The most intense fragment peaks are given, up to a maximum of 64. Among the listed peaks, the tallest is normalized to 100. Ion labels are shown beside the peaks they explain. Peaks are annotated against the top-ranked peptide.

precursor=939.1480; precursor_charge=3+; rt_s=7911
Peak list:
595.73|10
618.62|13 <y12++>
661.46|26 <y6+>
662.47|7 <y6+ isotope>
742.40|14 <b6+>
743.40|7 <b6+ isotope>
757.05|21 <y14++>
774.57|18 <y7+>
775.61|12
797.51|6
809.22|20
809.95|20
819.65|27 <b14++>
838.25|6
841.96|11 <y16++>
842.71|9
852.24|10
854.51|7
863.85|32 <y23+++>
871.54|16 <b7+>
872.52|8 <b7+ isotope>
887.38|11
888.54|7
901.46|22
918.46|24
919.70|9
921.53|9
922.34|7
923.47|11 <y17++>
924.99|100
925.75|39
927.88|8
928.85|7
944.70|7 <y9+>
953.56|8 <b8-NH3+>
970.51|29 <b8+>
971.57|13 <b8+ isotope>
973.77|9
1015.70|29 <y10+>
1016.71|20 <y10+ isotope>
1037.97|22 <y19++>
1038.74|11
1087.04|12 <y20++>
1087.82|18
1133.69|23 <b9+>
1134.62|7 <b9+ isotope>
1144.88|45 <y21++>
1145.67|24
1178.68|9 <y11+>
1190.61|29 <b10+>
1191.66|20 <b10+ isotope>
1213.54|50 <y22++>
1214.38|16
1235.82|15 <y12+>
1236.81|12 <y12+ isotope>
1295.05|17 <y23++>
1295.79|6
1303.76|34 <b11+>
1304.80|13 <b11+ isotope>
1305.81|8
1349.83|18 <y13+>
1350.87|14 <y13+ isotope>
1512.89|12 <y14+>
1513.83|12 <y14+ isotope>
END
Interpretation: [Carbamyl]-AIYHDVEVYGIYNGYAGLISGKIEK
Match confidence: fair
Observed mass: 2814.422 Da

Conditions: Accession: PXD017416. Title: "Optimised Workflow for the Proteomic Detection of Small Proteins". Species: Bacillus subtilis subsp. subtilis str. 168. Recorded for this sample: strain: 168 trp+; material: cells; extract: Lys-C digest; method: LTQ Orbitrap Elite, CID. Fragmentation mode: CID. Fragment masses are of low resolution, good to about 0.5 m/z.